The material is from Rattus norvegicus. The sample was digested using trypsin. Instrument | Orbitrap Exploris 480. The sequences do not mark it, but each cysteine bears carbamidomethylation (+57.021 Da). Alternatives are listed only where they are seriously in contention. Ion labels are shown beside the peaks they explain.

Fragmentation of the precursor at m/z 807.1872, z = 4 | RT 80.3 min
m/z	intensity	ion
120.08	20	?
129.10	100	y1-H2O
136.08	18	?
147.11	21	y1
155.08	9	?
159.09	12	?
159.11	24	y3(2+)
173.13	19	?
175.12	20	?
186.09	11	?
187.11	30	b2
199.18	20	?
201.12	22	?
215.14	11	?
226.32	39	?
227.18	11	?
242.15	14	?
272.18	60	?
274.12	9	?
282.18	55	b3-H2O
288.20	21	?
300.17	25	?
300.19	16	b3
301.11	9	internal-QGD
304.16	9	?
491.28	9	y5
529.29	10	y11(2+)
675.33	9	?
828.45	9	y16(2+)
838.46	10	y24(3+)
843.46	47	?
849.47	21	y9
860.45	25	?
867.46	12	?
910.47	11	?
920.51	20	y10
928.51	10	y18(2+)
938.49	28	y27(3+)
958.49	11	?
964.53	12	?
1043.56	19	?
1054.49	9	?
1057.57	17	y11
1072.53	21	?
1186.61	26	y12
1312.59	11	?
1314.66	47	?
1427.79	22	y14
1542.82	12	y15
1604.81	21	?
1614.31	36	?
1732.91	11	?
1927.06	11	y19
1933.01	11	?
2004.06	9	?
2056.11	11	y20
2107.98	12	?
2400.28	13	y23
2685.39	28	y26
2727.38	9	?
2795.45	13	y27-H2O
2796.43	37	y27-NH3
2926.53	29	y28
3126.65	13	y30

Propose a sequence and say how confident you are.
VSLLQGDLSEKEASLLDLKEHASSLASSGLK
P(correct): 0.99

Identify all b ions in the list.
b2 and b3.

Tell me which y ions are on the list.
y1, y3, y5, y9, y10, y11, y12, y14, y15, y16, y18, y19, y20, y23, y24, y26, y27, y28 and y30.

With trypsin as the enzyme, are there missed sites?
2 missed: after K11 and K19.